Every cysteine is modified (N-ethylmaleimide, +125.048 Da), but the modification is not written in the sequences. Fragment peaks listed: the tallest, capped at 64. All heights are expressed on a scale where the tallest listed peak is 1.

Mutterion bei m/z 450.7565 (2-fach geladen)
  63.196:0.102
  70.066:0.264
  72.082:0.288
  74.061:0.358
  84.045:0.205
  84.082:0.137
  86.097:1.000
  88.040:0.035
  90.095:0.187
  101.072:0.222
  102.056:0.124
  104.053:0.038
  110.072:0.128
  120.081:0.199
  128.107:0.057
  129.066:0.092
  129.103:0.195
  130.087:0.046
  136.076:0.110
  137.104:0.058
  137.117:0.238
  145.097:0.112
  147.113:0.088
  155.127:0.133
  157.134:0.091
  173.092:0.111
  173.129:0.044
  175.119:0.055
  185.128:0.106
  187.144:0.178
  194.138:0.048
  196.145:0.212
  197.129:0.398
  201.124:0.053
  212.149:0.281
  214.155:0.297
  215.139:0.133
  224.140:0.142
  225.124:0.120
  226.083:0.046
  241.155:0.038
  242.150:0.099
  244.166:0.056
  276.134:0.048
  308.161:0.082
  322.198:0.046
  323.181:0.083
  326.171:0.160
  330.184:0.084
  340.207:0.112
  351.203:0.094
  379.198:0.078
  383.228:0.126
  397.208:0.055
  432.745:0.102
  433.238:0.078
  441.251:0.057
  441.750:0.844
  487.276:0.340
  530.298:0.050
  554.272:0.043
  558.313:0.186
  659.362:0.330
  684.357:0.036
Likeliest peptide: QLTAFQGK[+8.0142] - 0.99
PTMs: a heavy SILAC label on K8; Calculated monoisotopic mass: 899.4956 Da; Mass error: +3.1 ppm; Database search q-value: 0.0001
Interpreted peaks:
155.13 → y(1)
212.15 → y(2)
340.21 → y(3)
487.28 → y(4)
558.31 → y(5)
659.36 → y(6)
330.18 → y(6)^2+
242.15 → b(2)
137.12 → y(1)-H2O
194.14 → y(2)-H2O
322.20 → y(3)-H2O
323.18 → y(3)-NH3
224.14 → b(2)-H2O
225.12 → b(2)-NH3
326.17 → b(3)-NH3
397.21 → b(4)-NH3
101.07 → a(1)
214.16 → a(2)
441.75 → precursor-H2O^2+
145.10 → internal-TA-CO
173.09 → internal-TA
187.14 → internal-LT-CO
197.13 → internal-LT-H2O
215.14 → internal-LT
276.13 → internal-FQ
74.06 → Imm-T
84.05 → Imm-Q-NH3
86.10 → Imm-L/I
120.08 → Imm-F

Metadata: The sample material stems from Drosophila melanogaster. Proteins were digested with trypsin. Tandem mass spectra were obtained on Q Exactive Plus by means of HCD fragmentation.